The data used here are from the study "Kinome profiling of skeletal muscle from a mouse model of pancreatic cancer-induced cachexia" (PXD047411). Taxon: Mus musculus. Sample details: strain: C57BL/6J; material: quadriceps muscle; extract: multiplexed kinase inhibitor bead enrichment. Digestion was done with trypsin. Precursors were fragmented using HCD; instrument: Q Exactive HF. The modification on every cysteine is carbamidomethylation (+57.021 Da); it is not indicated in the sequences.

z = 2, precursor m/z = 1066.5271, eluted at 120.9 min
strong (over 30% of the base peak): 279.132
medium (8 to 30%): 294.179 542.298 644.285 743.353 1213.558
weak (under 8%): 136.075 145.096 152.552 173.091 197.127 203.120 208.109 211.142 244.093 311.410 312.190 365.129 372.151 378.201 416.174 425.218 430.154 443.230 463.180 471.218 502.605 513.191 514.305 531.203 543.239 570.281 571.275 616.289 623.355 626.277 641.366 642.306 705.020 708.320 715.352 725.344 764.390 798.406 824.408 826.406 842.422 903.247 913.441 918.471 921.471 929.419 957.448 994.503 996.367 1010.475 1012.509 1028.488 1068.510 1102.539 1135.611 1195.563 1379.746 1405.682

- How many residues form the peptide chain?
  Peptide length = 20 residues.

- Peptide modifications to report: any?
  No modifications to list.

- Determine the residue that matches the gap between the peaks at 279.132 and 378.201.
  Difference 99.069, in line with valine (V) (residue mass 99.068).

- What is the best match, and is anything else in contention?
  TADQDLVVDAGQPLTMVVPY
Certainty: secure, 99%

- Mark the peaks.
  136.075 is Y immonium, 145.096 is a2, 173.091 is b2, 197.127 is internal VP, 211.142 is internal PL, 244.093 is internal DQ, 279.132 is y2, 294.179 is internal PLT-H2O, 312.190 is internal PLT, 372.151 is internal DAGQ, 378.201 is y3, 416.174 is b4, 430.154 is internal ADQD, 443.230 is internal PLTM, 513.191 is b5-H2O, 531.203 is b5, 542.298 is internal PLTMV, 616.289 is a6, 626.277 is b6-H2O, 641.366 is internal PLTMVV, 644.285 is b6, 725.344 is b7-H2O, 743.353 is b7, 824.408 is b8-H2O, 842.422 is b8, 957.448 is b9, 1010.475 is b10-H2O, 1028.488 is b10, 1195.563 is b12-H2O, 1213.558 is b12, 1405.682 is b14-H2O

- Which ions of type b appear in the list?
  b2, b4, b5, b6, b7, b8, b9, b10 and b12.

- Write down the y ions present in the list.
  y2 and y3.

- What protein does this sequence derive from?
  Titin (Ttn, A2ASS6), residues 14793 to 14812.

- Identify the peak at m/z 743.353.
  The peak at m/z 743.353 is the ion b7, which here means the first 7 residues (TADQDLV), charge 1+.